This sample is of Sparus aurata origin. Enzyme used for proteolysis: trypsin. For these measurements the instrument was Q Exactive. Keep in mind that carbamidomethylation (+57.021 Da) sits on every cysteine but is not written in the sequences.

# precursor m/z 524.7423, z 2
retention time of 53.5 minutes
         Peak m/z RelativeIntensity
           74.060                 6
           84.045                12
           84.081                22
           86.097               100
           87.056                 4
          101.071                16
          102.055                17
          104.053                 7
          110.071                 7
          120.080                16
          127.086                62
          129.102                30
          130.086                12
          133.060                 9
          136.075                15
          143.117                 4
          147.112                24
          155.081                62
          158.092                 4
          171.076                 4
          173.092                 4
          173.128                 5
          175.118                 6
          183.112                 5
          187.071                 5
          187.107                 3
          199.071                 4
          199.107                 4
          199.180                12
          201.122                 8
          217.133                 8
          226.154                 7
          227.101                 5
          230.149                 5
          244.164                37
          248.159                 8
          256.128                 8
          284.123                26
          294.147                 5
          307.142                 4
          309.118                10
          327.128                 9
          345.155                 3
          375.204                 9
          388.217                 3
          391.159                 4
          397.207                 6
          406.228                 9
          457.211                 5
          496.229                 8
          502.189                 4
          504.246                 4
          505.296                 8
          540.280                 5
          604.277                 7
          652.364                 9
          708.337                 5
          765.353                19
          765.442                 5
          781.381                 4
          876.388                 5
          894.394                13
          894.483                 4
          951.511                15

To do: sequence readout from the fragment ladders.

Precursor m/z 524.7423, charge 2+, neutral mass 1047.470 Da.

y series from the C-terminal end, starting value H2O + H+ (19.018):
y1 147.112: +128.094 = K
y2 244.164: +97.052 = P
y3 375.204: +131.040 = M
y4 504.246: +129.042 = E
y6 708.337: +204.091 = a gap (could be F + G, in either order)
y7 765.353: +57.016 = G
y8 894.394: +129.041 = E
MH+ minus the last y ion: 154.08 = a gap (could be G + P, in either order)

b ladder (N-terminus first), start = proton (1.007):
b2 155.081: +154.074 = a gap (could be G + P, in either order)
b3 284.123: +129.042 = E

What the steps support is <gap 154.074>EG<gap 204.091>EMPK; they leave the rest open.

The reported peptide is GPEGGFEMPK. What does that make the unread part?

GP weighs 154.074, for the gap of 154.074.
GF weighs 204.090, for the gap of 204.091.
Total: 1047.470 Da calculated, 1047.470 Da from the precursor.

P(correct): 0.99
Identified fragments: 155.08: b2, 127.09: a2, 244.16: y2, 129.10: y1-18, 284.12: b3, 147.11: y1, 84.08: immonium K-17, 765.35: y7, 102.06: immonium E, 120.08: immonium F, 894.39: y8, 130.09: y1-17, 84.05: immonium E-18, 375.20: y3, 496.23: y9(2+), 256.13: a3, 226.15: y2-18, 104.05: immonium M, 876.39: y8-18, 187.07: EG internal, 708.34: y6, 227.10: PE internal, 199.11: PE-28 internal, 504.25: y4, 391.16: EGGF internal